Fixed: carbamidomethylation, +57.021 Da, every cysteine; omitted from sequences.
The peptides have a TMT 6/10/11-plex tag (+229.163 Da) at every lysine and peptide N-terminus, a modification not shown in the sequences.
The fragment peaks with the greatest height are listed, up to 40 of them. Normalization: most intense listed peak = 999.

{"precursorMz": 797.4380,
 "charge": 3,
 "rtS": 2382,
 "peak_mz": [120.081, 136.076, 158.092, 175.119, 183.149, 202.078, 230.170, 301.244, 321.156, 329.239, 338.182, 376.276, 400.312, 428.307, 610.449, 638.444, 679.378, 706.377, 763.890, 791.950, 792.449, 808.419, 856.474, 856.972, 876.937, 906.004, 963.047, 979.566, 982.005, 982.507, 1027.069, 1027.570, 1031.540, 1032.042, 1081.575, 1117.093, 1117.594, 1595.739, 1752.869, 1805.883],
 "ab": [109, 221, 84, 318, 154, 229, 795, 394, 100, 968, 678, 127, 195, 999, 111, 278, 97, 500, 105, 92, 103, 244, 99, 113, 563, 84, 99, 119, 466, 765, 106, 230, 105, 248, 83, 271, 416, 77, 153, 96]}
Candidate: VVPIPEDMKDEVLEYR (confidence 99%)
Mods: only the fixed ones; Molecular formula: C102[13C]8H178N22[15N]2O32S; Calculated monoisotopic mass: 2389.2969 Da; Share of listed intensity explained: 85%; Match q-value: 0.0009; Observed mass: 2389.292 Da
Explained peaks: 428.307 (b2) | 329.239 (b1) | 230.170 (tag ion) | 982.507 (y14^2+i) | 338.182 (y2) | 876.937 (y12^2) | 706.377 (y9^2) | 982.005 (y14^2) | 301.244 (a1) | 175.119 (y1) | 638.444 (b4) | 1032.042 (y15^2+i) | 808.419 (y6) | 1027.570 (b14^2+i) | 136.076 (immonium Y) | 400.312 (a2) | 1752.869 (y12) | 979.566 (b7) | 856.972 (b11^2+i) | 610.449 (a4) | 1027.069 (b14^2) | 763.890 (y10^2) | 1031.540 (y15^2) | 792.449 (b10^2+i) | 321.156 (y2-NH3) | 856.474 (b11^2) | 679.378 (y5) | 791.950 (b10^2) | 158.092 (y1-NH3) | 906.004 (b12^2)

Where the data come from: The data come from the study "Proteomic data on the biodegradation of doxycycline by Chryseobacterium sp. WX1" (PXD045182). The sample analysed here came from Chryseobacterium sp. P567. The sample: strain: WX1; material: cells; time: 24 h; medium: doxycycline degradation medium. Peptides were generated by digestion with trypsin. Measured on Orbitrap Exploris 480 (HCD).